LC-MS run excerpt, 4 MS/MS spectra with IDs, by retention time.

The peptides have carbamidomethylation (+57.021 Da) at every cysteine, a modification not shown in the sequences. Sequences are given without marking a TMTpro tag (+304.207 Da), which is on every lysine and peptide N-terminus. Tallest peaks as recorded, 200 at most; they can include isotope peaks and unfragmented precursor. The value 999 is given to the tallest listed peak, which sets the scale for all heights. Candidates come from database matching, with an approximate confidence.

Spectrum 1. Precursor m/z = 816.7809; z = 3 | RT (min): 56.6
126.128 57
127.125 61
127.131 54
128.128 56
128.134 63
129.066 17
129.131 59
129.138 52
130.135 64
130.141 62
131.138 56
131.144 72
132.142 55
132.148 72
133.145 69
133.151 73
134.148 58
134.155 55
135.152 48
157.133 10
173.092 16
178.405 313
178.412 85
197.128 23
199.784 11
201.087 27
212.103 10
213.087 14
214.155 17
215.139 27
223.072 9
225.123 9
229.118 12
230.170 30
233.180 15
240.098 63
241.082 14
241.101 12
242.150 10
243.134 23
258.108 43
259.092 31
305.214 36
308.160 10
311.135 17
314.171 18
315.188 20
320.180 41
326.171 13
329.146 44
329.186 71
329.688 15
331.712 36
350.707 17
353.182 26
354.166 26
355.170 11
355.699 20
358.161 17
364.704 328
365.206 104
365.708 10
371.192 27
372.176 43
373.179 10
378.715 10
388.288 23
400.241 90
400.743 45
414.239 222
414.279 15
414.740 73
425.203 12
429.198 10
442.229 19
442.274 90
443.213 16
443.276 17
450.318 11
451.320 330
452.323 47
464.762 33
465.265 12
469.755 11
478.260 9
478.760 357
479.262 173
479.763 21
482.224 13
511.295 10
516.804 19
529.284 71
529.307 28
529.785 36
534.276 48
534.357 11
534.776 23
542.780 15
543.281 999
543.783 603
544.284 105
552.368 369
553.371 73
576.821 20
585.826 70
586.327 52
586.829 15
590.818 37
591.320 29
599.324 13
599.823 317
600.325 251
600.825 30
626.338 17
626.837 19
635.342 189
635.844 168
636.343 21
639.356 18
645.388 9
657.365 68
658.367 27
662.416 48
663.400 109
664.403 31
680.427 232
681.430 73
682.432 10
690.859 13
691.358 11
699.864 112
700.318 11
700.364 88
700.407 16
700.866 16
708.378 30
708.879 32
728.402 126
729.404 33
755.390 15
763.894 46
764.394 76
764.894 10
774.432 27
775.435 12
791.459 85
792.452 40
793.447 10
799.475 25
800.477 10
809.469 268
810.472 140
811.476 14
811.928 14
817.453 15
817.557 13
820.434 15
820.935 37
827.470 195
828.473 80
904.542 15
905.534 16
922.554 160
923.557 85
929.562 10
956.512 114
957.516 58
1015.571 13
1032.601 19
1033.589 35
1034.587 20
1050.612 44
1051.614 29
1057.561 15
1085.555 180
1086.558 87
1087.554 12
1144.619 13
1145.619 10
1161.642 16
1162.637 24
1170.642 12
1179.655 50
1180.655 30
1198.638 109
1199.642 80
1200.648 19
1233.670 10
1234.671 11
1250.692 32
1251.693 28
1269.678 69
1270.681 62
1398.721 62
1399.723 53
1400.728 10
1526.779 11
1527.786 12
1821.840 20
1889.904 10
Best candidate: HSQAVEELAEQLEQTK, confident, 99%
Order taken from the database: none
Fragment matches:
126.13  reporter
127.13  reporter
127.13  reporter
128.13  reporter
128.13  reporter
129.13  reporter
129.14  reporter
130.14  reporter
130.14  reporter
131.14  reporter
131.14  reporter
132.14  reporter
132.15  reporter
133.15  reporter
133.15  reporter
134.15  reporter
134.16  reporter
135.15  reporter
173.09  internal-AE-CO
201.09  internal-AE
214.16  internal-QL-CO
215.14  internal-EL-CO
225.12  internal-EL-H2O
229.12  internal-VE
240.10  internal-EQ-H2O
241.08  internal-EE-H2O
241.10  internal-EQ-H2O M+1
242.15  internal-QL
243.13  internal-EL
258.11  internal-EQ
259.09  internal-EE
305.21  cleaved tag
311.14  internal-AEQ-H2O
314.17  internal-ELA
320.18  b3-H2O++
329.15  internal-AEQ
329.19  b3++
329.69  b3++ M+1
331.71  y3-H2O++
353.18  internal-EQL-H2O
354.17  internal-EEL-H2O
355.17  internal-EEL-H2O M+1
355.70  b4-H2O++
358.16  internal-VEE
364.70  b4++
365.21  b4++ M+1
365.71  b4++ M+2
371.19  internal-EQL
372.18  internal-EEL
373.18  internal-EEL M+1
414.24  b5++
414.28  a1
414.74  b5++ M+1
429.20  internal-AVEE
442.23  internal-LAEQ
442.27  b1
443.21  internal-EELA
443.28  b1 M+1
451.32  y1
452.32  y1 M+1
469.76  b6-H2O++
478.76  b6++
479.26  b6++ M+1
479.76  b6++ M+2
511.30  b2-H2O
516.80  y6-H2O++
529.31  b2
534.28  b7-H2O++
534.36  y2-H2O
534.78  b7-H2O++ M+1
543.28  b7++
543.78  b7++ M+1
544.28  b7++ M+2
552.37  y2
553.37  y2 M+1
590.82  b8-H2O++
591.32  b8-H2O++ M+1
599.82  b8++
600.33  b8++ M+1
600.83  b8++ M+2
626.34  b9-H2O++
626.84  b9-H2O++ M+1
635.34  b9++
635.84  b9++ M+1
636.34  b9++ M+2
639.36  b3-H2O
657.37  b3
658.37  b3 M+1
662.42  y3-H2O
663.40  y3-NH3
664.40  y3-NH3 M+1
680.43  y3
681.43  y3 M+1
682.43  y3 M+2
690.86  b10-H2O++
691.36  b10-H2O++ M+1
699.86  b10++
700.36  b10++ M+1
700.41  a4
700.87  b10++ M+2
728.40  b4
729.40  b4 M+1
763.89  b11++
764.39  b11++ M+1
764.89  b11++ M+2
791.46  y4-H2O
799.48  a5
800.48  a5 M+1
809.47  y4
810.47  y4 M+1
811.48  y4 M+2
811.93  b12-NH3++
820.43  b12++
827.47  b5
828.47  b5 M+1
904.54  y5-H2O
905.53  y5-NH3
922.55  y5
923.56  y5 M+1
956.51  b6
957.52  b6 M+1
1032.60  y6-H2O
1033.59  y6-NH3
1034.59  y6-NH3 M+1
1050.61  y6
1051.61  y6 M+1
1057.56  a7
1085.56  b7
1086.56  b7 M+1
1087.55  b7 M+2
1161.64  y7-H2O
1162.64  y7-NH3
1170.64  a8
1179.66  y7
1180.66  y7 M+1
1198.64  b8
1199.64  b8 M+1
1200.65  b8 M+2
1233.67  y8-NH3
1234.67  y8-NH3 M+1
1250.69  y8
1251.69  y8 M+1
1269.68  b9
1270.68  b9 M+1
1398.72  b10
1399.72  b10 M+1
1400.73  b10 M+2
1526.78  b11
1527.79  b11 M+1

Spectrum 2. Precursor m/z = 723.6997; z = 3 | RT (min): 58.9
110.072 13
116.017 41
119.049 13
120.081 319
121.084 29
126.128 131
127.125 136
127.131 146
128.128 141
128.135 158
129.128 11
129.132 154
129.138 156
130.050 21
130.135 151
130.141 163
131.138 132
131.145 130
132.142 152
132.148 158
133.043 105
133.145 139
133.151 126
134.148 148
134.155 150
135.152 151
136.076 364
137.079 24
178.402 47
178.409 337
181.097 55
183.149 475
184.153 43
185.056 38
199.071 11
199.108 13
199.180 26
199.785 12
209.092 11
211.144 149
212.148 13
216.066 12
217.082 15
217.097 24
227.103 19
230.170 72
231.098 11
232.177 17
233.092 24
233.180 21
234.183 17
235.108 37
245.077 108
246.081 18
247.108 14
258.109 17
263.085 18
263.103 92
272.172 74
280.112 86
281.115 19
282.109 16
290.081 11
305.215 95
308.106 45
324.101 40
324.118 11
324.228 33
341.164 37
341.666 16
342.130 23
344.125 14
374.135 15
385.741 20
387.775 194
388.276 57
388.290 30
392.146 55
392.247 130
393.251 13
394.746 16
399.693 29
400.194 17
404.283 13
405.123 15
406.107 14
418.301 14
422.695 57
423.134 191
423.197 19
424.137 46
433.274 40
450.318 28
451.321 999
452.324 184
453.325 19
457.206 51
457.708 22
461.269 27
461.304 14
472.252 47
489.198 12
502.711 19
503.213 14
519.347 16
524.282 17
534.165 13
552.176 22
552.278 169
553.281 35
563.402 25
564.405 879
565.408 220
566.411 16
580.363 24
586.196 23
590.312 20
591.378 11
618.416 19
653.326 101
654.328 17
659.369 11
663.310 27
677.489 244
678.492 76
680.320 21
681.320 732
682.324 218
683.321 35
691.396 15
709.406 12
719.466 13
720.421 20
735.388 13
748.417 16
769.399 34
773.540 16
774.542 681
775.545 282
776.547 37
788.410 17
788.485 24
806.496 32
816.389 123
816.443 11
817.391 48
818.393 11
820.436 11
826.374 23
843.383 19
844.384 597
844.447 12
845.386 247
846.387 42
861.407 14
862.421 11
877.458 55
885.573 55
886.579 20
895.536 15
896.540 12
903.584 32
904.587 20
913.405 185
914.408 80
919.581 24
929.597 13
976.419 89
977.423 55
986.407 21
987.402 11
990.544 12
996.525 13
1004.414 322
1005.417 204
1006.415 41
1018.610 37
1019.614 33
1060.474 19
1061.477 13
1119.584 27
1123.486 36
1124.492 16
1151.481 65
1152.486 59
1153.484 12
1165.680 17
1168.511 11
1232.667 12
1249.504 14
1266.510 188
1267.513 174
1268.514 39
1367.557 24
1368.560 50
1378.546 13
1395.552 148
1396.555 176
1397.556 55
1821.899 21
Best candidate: SCEYCFDEPLLK, confident, 99%
Order taken from the database: none
Fragment matches:
120.08  imm F
121.08  imm F M+1
126.13  reporter
127.13  reporter
127.13  reporter
128.13  reporter
128.14  reporter
129.13  reporter
129.13  reporter
129.14  reporter
130.14  reporter
130.14  reporter
131.14  reporter
131.15  reporter
132.14  reporter
132.15  reporter
133.04  imm C(cam)
133.15  reporter
133.15  reporter
134.15  reporter
134.16  reporter
135.15  reporter
136.08  imm Y
137.08  imm Y M+1
183.15  internal-PL-CO
184.15  internal-PL-CO M+1
199.11  internal-EP-CO
209.09  internal-EP-H2O
211.14  internal-PL
212.15  internal-PL M+1
217.08  internal-DE-CO
227.10  internal-EP
235.11  internal-FD-CO
245.08  internal-DE
246.08  internal-DE M+1
263.10  internal-FD
280.11  internal-CF-CO
281.12  internal-CF-CO M+1
290.08  internal-CE
305.22  cleaved tag
308.11  internal-CF
324.10  internal-YC
324.12  internal-DEP-H2O
324.23  internal-PLL
342.13  internal-DEP
374.14  internal-FDE-H2O
387.78  y4++
388.28  y4++ M+1
392.15  internal-FDE
392.25  b1
393.25  b1 M+1
423.13  internal-CFD
424.14  internal-CFD M+1
451.32  y1
452.32  y1 M+1
453.33  y1 M+2
489.20  internal-FDEP
524.28  a2
552.18  internal-CFDE
552.28  b2
553.28  b2 M+1
564.41  y2
565.41  y2 M+1
566.41  y2 M+2
586.20  internal-YCFD
653.33  a3
654.33  a3 M+1
663.31  b3-H2O
677.49  y3
678.49  y3 M+1
681.32  b3
682.32  b3 M+1
683.32  b3 M+2
774.54  y4
775.55  y4 M+1
776.55  y4 M+2
816.39  a4
817.39  a4 M+1
818.39  a4 M+2
826.37  b4-H2O
844.38  b4
845.39  b4 M+1
846.39  b4 M+2
885.57  y5-H2O
886.58  y5-H2O M+1
903.58  y5
904.59  y5 M+1
976.42  a5
977.42  a5 M+1
986.41  b5-H2O
987.40  b5-H2O M+1
1004.41  b5
1005.42  b5 M+1
1006.42  b5 M+2
1018.61  y6
1019.61  y6 M+1
1123.49  a6
1124.49  a6 M+1
1151.48  b6
1152.49  b6 M+1
1153.48  b6 M+2
1165.68  y7
1266.51  b7
1267.51  b7 M+1
1268.51  b7 M+2
1367.56  a8
1395.55  b8
1396.56  b8 M+1
1397.56  b8 M+2

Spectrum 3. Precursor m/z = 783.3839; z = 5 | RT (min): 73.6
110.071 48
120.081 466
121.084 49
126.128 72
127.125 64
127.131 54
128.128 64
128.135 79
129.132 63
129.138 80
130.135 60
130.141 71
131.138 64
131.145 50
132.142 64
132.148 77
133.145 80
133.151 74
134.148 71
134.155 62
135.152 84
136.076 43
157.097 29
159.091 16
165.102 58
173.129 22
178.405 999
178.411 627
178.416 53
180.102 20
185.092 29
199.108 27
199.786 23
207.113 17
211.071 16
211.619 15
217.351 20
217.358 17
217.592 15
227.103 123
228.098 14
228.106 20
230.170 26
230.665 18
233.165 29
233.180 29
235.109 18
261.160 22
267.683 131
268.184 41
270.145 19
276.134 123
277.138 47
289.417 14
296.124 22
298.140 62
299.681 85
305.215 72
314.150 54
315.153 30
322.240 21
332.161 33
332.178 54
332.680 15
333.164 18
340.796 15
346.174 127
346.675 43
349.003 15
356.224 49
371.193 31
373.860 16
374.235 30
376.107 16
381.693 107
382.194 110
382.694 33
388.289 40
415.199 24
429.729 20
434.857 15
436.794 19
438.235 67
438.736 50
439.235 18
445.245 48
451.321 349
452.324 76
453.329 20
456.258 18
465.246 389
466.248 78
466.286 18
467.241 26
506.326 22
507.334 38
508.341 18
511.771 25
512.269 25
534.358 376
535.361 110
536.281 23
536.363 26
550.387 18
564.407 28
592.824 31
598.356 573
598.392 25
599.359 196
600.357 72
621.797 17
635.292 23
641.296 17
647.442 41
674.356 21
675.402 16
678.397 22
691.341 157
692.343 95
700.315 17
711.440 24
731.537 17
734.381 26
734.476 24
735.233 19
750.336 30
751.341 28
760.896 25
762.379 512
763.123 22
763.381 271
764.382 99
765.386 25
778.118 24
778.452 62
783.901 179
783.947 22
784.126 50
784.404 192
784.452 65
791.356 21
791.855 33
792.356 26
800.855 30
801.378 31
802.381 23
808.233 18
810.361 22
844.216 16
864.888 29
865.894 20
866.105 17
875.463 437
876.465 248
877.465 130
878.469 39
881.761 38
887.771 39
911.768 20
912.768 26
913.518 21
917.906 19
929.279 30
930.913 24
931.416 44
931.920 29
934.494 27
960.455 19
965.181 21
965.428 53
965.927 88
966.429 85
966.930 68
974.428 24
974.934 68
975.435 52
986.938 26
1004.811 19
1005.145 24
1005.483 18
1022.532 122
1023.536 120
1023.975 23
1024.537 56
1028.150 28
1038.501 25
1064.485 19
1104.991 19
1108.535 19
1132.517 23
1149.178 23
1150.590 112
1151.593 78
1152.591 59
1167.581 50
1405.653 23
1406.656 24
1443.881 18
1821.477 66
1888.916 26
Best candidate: CPEALFQPCFLGMESCGIHETTFNSIMK, probable, 90%
Order taken from the database: P2-E3, P8-M27
Fragment matches:
110.07  imm H
120.08  imm F
121.08  imm F M+1
126.13  reporter
127.13  reporter
127.13  reporter
128.13  reporter
128.14  reporter
129.13  reporter
129.14  reporter
130.14  reporter
130.14  reporter
131.14  reporter
131.15  reporter
132.14  reporter
132.15  reporter
133.15  reporter
133.15  reporter
134.15  reporter
134.16  reporter
135.15  reporter
298.14  internal-PEA
305.22  cleaved tag
332.16  internal-SIM
451.32  y1
452.32  y1 M+1
453.33  y1 M+2
465.25  b1
466.25  b1 M+1
691.34  b3
692.34  b3 M+1
734.38  a4
762.38  b4
763.38  b4 M+1
764.38  b4 M+2
765.39  b4 M+3
875.46  b5
876.47  b5 M+1
877.47  b5 M+2
878.47  b5 M+3
1022.53  b6
1023.54  b6 M+1
1024.54  b6 M+2
1150.59  b7
1151.59  b7 M+1
1152.59  b7 M+2

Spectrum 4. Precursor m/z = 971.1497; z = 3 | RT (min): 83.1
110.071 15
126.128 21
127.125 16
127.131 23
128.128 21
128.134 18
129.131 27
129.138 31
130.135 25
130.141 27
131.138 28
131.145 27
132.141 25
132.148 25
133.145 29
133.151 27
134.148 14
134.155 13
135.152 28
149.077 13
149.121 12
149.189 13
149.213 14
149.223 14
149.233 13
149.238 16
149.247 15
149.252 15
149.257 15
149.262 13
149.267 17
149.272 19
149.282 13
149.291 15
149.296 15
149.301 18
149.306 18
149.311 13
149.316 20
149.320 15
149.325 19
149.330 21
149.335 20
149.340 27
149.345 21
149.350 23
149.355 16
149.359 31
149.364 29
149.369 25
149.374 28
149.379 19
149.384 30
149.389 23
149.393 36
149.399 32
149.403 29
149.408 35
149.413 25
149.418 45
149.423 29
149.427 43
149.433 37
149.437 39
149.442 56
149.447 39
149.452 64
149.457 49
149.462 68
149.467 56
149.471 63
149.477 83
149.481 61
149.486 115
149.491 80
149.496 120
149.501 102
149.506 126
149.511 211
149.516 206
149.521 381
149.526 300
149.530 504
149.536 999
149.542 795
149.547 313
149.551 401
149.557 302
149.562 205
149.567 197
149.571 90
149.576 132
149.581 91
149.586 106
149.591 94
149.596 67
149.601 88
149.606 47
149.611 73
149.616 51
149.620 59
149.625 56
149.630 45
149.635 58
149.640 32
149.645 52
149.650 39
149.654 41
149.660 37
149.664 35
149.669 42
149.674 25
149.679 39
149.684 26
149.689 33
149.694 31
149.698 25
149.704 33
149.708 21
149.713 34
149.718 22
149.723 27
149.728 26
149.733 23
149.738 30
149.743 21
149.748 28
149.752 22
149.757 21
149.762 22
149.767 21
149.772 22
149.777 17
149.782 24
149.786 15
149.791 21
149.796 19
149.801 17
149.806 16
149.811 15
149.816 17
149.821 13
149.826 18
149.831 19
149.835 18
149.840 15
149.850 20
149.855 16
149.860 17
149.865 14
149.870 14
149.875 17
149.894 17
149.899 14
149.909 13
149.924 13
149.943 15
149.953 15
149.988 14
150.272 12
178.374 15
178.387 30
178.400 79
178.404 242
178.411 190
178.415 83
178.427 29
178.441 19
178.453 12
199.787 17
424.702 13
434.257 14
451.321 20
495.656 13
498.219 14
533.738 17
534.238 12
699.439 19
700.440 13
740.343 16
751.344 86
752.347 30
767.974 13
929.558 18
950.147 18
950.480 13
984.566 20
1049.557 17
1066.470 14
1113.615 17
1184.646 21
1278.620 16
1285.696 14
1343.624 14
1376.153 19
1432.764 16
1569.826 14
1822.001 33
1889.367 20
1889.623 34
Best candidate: ESDDPM[+15.9949]AYIHFTAEGEVTFK, probable, 90%
Order taken from the database: S2-D4, P5-A7, Y8-I9, G15-V17, T18-F19
Fragment matches:
110.07  imm H
126.13  reporter
127.13  reporter
127.13  reporter
128.13  reporter
128.13  reporter
129.13  reporter
129.14  reporter
130.14  reporter
130.14  reporter
131.14  reporter
131.15  reporter
132.14  reporter
132.15  reporter
133.15  reporter
133.15  reporter
134.15  reporter
134.16  reporter
135.15  reporter
434.26  b1
451.32  y1
699.44  y3
700.44  y3 M+1
740.34  b10++
751.34  b4
752.35  b4 M+1
984.57  y6
1066.47  b7
1113.62  y7
1184.65  y8
1278.62  b9-CH4SO
1285.70  y9
1432.76  y10
1569.83  y11

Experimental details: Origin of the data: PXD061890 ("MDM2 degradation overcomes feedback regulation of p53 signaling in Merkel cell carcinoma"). Sample: Homo sapiens. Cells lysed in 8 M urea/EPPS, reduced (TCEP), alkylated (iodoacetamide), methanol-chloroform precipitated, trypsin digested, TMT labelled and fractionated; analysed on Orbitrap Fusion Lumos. Enzyme: trypsin. Instrument: Orbitrap Fusion Lumos; fragmentation: HCD.